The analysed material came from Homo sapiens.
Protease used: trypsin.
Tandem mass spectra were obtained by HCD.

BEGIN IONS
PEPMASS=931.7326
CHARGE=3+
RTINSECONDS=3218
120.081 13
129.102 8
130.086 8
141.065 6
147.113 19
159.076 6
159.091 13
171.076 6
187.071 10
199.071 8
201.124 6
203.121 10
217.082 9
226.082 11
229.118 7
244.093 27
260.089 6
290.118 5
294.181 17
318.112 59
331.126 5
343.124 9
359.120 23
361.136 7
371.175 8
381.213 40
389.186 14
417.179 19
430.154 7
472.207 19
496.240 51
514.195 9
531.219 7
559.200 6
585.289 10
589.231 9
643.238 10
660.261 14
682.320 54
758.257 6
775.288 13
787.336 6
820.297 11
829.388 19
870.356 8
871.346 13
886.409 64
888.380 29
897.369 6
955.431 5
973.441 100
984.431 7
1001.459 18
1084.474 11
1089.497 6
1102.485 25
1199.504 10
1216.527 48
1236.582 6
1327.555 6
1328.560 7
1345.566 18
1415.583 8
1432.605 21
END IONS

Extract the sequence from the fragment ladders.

Precursor: m/z 931.7326; charge: 3+; neutral mass: 2792.176 Da.

y series, reading in from the C-terminus, initial value water plus a proton (19.018):
y1 147.113: +128.095 = K
y2 294.181: +147.068 = F
y3 381.213: +87.032 = S
y4 496.240: +115.027 = D
y5 682.320: +186.080 = W
y6 829.388: +147.068 = F
y7 886.409: +57.021 = G
y8 973.441: +87.032 = S
y9 1102.485: +129.044 = E
y10 1216.527: +114.042 = N
y11 1345.566: +129.039 = E
y12 1432.605: +87.039 = S
Subtract the last y ion from the whole peptide (MH+): 1360.58 = an unresolved gap

b ions in order from the N-terminus, measured from a proton (1.007):
b? 187.071: +186.064 = a gap, perhaps W, or A + D, or E + G
b? 318.112: +131.041 = M
b? 417.179: +99.067 = V
b? 531.219: +114.040 = N
b? 660.261: +129.042 = E
b? 775.288: +115.027 = D
b? 888.380: +113.092 = L/I
b? 1001.459: +113.079 = L/I

b 1001.459 plus y 1432.605 differs from the neutral mass plus two protons by 360.13 = an unresolved gap

Putting the steps together: <186.064>MVNEDLL<360.13>SENESGFWDSFK. This is not a full sequence. L = Leu or Ile.

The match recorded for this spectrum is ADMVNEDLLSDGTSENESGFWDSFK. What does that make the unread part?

186.064 Da is AD, whose residues add up to 186.064.
360.13 Da is SDGT, whose residues add up to 360.128.
The peptide's calculated mass is 2792.176 Da.

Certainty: high
Assigned peaks:
y1	147.113
y2	294.181
y3	381.213
y4	496.240
y5	682.320
y6	829.388
y7	886.409
y8	973.441
y9	1102.485
y10	1216.527
y11	1345.566
y12	1432.605
b2	187.071
b3	318.112
b4	417.179
b5	531.219
b6	660.261
b7	775.288
b8	888.380
b9	1001.459
y1-H2O	129.102
y1-NH3	130.086
y8-H2O	955.431
y9-H2O	1084.474
y10-NH3	1199.504
y11-H2O	1327.555
y12-NH3	1415.583
b5-NH3	514.195
b6-NH3	643.238
b8-NH3	871.346
b9-NH3	984.431
a2	159.076
a3	290.118
a4	389.186
internal-SE-H2O	199.071
internal-LS	201.124
internal-SE	217.082
internal-NE-H2O	226.082
internal-DL	229.118
internal-NE	244.093
internal-SDG	260.089
internal-SEN	331.126
internal-NED	359.120
internal-SDGT	361.136
internal-NEDL	472.207
F immonium	120.081
W immonium	159.091
y11-H2O M+1	1328.560